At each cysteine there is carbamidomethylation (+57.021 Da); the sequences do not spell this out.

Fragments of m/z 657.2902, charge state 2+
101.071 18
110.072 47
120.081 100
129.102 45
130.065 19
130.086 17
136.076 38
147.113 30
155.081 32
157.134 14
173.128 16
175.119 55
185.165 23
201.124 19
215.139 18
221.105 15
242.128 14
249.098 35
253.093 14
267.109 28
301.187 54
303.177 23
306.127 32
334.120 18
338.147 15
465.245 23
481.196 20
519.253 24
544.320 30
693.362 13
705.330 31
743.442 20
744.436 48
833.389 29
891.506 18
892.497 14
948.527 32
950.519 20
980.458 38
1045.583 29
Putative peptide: M[+15.9949]WFQWSEQR 99%
Elemental formula: C60H80N16O16S | Precursor mass error: -0.0 ppm | Intensity explained: 33% | Cleavages seen: 6 of 8 | From protein: Surfeit locus protein 4 (SURF4, O15260) | Protein's organism: Homo sapiens | Measured neutral mass: 1312.566 Da
Identified fragments:
m/z 120.081: immonium F
m/z 175.119: y_1
m/z 980.458: y_7
m/z 306.127: a_2
m/z 705.330: y_5
m/z 833.389: y_6
m/z 519.253: y_4
m/z 303.177: y_2
m/z 334.120: b_2
m/z 101.071: immonium Q

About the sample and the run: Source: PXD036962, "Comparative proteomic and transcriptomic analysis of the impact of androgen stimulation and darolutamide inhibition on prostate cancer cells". The sample comes from Homo sapiens. Sample conditions: strain: VCaP; material: prostate cancer cell line. The proteins were cleaved with trypsin. MS/MS on Q Exactive Plus, fragmentation by HCD.